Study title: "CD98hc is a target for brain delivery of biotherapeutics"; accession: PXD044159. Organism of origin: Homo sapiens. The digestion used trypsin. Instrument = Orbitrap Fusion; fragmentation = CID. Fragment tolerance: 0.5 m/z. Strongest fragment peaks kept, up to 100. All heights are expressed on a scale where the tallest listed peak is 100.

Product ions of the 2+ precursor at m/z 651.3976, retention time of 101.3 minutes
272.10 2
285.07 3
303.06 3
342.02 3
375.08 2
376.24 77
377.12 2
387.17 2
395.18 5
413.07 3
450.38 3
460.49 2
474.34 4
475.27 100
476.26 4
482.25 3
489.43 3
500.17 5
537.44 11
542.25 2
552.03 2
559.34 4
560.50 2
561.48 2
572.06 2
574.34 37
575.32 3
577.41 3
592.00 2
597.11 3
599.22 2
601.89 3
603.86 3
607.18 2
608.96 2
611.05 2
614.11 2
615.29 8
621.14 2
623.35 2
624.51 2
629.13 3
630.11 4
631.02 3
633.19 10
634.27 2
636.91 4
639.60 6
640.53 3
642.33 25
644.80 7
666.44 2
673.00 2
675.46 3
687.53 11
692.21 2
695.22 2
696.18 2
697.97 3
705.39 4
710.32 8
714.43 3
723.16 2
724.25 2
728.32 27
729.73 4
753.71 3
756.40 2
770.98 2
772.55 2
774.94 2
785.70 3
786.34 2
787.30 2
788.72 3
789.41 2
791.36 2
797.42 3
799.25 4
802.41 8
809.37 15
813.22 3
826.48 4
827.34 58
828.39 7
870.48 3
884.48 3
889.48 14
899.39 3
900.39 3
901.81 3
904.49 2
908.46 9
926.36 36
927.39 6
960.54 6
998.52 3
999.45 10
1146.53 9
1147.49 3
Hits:
- EVLASDLVVK[+229.1629] (confident, 99%)
Modified residues: a TMT 6/10/11-plex tag on K10
Chemical formula: C56[13C]4H105N12[15N]O18
Theoretical neutral mass: 1300.7805 Da
Error: +0.1 ppm
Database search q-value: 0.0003
Source protein: NAD(P) transhydrogenase, mitochondrial (NNT, Q13423)
Organism: Homo sapiens
Order not shown by the fragments: E1-V2
Labelled peaks: 376.24 -> y1, 377.12 -> y1 13C, 395.18 -> b4-H2O, 475.27 -> y2, 476.26 -> y2 13C, 482.25 -> b5-H2O, 500.17 -> b5, 537.44 -> y8++, 574.34 -> y3, 575.32 -> y3 13C, 615.29 -> b6, 642.33 -> precursor-H2O++, 687.53 -> y4, 710.32 -> b7-H2O, 728.32 -> b7, 802.41 -> y5, 809.37 -> b8-H2O, 827.34 -> b8, 828.39 -> b8 13C, 889.48 -> y6, 908.46 -> b9-H2O, 926.36 -> b9, 927.39 -> b9 13C, 960.54 -> y7